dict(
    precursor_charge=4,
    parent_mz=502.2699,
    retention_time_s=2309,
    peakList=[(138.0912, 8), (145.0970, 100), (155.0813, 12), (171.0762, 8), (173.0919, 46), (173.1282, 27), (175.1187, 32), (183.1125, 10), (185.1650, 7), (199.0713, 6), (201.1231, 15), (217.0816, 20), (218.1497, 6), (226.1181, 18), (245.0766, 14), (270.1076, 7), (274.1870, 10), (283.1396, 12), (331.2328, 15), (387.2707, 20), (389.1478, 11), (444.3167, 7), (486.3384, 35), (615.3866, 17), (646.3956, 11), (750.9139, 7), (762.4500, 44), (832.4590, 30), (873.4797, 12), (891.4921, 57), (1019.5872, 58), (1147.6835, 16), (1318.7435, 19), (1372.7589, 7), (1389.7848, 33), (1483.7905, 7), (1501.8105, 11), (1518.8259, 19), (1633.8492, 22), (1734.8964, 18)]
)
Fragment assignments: y(1) = 175.1187 | y(2) = 274.1870 | y(3) = 387.2707 | y(4) = 486.3384 | y(5) = 615.3866 | y(6) = 762.4500 | y(7) = 891.4921 | y(8) = 1019.5872 | y(9) = 1147.6835 | y(11) = 1318.7435 | y(12) = 1389.7848 | y(13) = 1518.8259 | y(14) = 1633.8492 | y(15) = 1734.8964 | b(2) = 201.1231 | y(7)-H2O = 873.4797 | y(12)-NH3 = 1372.7589 | y(13)-NH3 = 1501.8105 | y(13)-H2O++ = 750.9139 | b(2)-H2O = 183.1125 | a(2) = 173.1282 | int TA-CO = 145.0970 | int TA-H2O = 155.0813 | int TA = 173.0919 | int TD-H2O = 199.0713 | int TD = 217.0816 | int DE = 245.0766
Leading candidate: VTATDEAGNKKEFEVLVR
Posterior probability: 0.99
Modified residues: none; Theoretical neutral mass: 2005.0480 Da; Intensity explained: 82%

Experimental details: Taxonomy: Priestia megaterium NBRC 15308 = ATCC 14581. The sample: strain: NBRC 15308 (ATCC 14581). The proteins had been digested by trypsin. What were the spectra measured on? Q Exactive.